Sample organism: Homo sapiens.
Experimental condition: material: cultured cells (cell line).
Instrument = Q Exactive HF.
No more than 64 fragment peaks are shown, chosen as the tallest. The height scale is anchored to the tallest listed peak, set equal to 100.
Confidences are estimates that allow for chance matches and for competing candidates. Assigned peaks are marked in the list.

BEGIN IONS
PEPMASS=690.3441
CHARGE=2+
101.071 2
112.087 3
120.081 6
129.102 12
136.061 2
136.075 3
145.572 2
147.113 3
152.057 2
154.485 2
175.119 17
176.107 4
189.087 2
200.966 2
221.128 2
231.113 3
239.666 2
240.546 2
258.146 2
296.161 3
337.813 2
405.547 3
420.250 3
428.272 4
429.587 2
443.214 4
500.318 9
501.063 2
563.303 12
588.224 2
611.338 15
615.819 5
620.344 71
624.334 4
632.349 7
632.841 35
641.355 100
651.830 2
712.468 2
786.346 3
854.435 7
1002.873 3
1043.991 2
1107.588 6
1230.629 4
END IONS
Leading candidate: none found
Observed mass: 1378.674 Da